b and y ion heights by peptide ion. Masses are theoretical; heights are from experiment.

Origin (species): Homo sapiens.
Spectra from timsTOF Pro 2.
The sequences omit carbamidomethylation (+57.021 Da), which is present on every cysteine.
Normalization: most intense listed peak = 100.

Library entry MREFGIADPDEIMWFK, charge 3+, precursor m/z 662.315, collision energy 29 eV
294.1812	10	y2
417.1915	11	b3
480.2605	12	y3
533.2573	73	y8 2+
564.2599	10	b4
611.3010	45	y4
621.2814	100	b5
687.8215	24	b12 2+
711.3421	11	y12 2+
724.3851	22	y5
734.3654	55	b6
805.4025	22	b7
853.4277	23	y6
920.4294	21	b8
968.4546	61	y7
1065.5073	33	y8
1132.5092	10	b10
1180.5343	10	y9
1251.5714	10	y10

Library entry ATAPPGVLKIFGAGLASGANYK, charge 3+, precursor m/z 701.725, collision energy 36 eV
341.1819	8	b4
412.2191	51	y8 2+
424.2191	35	y3
476.2484	22	y10 2+
495.2562	17	y4
548.3317	25	b11 2+
552.2776	29	y5
612.3610	47	b13 2+
639.3097	36	y6
697.4138	8	b15 2+
710.3468	100	y7
755.4248	20	y15 2+
804.9590	35	y16 2+
823.4308	17	y8
833.4698	35	y17 2+
880.4523	8	y9
881.9962	38	y18 2+
930.5225	44	y19 2+
966.0411	41	y20 2+
1008.5109	18	y11
1155.5793	15	y12
1268.6633	19	y13

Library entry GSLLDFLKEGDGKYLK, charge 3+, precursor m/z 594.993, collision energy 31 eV
258.1448	19	b3
437.7553	100	b8 2+
486.2558	65	b5
519.2849	16	y9 2+
575.8270	49	y10 2+
633.3243	29	b6
819.9587	71	y14 2+
863.4747	40	y15 2+
874.5033	32	b8
909.4677	72	y8

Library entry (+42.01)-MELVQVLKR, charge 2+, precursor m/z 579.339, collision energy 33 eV
303.1009	38	b2
303.2139	19	y2
416.1850	18	b3
416.2980	37	y3
515.2534	6	b4
515.3664	30	y4
643.4250	100	y5
742.4934	48	y6
855.5775	43	y7
984.6201	30	y8

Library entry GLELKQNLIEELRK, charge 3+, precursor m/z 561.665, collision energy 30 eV
300.1554	25	b3
413.2395	14	b4
416.2980	13	y3
541.3344	16	b5
545.3406	16	y4
635.8775	13	y10 2+
674.3832	100	y5
692.4196	34	y11 2+
756.9409	13	y12 2+
768.9409	24	b13 2+
783.4359	26	b7
787.4672	22	y6
896.5200	13	b8
900.5513	44	y7
1138.6466	6	b10

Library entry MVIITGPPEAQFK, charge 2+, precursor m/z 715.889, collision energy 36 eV
231.1162	100	b2
294.1812	18	y2
344.2002	55	b3
422.2398	29	y3
457.2843	33	b4
493.2769	5	y4
558.3320	14	b5
615.3535	5	b6
719.3723	21	y6
816.4250	55	y7
873.4465	58	y8
974.4942	53	y9
1087.5782	44	y10
1200.6624	20	y11

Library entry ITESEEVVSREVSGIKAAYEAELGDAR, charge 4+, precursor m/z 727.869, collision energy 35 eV
418.2045	15	y4
531.2885	35	y5
560.2562	36	b5
647.3253	17	y12 2+
660.3311	18	y6
723.3596	42	b13 2+
731.3682	100	y7
732.3781	44	y14 2+
860.4108	36	y8
872.4598	32	b16 2+
1023.4742	59	y9
1094.5112	15	y10
1165.5483	35	y11
1502.7333	95	b14

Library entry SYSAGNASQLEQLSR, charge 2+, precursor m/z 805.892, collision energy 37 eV
251.1026	88	b2
262.1510	52	y2
338.1347	17	b3
375.2350	93	y3
466.1932	50	b5
503.2936	100	y4
580.2361	17	b6
632.3362	100	y5
651.2733	53	b7
738.3053	47	b8
745.4203	17	y6
866.3639	17	b9
873.4789	41	y7
960.5109	93	y8
979.4479	62	b10
1031.5480	76	y9
1145.5909	45	y10
1202.6124	71	y11
1236.5491	17	b12
1273.6495	91	y12
1349.6332	43	b13
1360.6815	40	y13

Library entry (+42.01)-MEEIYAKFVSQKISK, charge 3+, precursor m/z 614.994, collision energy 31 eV
303.1009	22	b2
345.7109	22	y6 2+
347.2289	41	y3
432.1435	9	b3
468.7793	39	y8 2+
475.3239	43	y4
532.8268	100	y9 2+
545.2276	41	b4
568.3453	11	y10 2+
603.3824	47	y5
649.8770	41	y11 2+
690.4145	67	y6
706.4190	47	y12 2+
770.9403	22	y13 2+
789.4828	76	y7
805.4183	20	b13 2+
835.4616	53	y14 2+
936.5513	18	y8
1064.6462	9	y9
1135.6833	9	y10

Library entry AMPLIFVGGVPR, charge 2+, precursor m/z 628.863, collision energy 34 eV
428.2616	33	y4
485.2831	74	y5
526.3058	100	b5
584.3515	59	y6
731.4199	88	y7
844.5040	69	y8
957.5880	44	y9
1054.6407	27	y10

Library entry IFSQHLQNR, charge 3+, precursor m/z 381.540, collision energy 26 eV
289.1619	3	y2
334.1854	35	y5 2+
417.2205	43	y3
441.7307	11	y7 2+
515.2649	7	y8 2+
530.3045	100	y4
613.3093	18	b5
667.3634	49	y5
795.4220	13	y6
882.4540	8	y7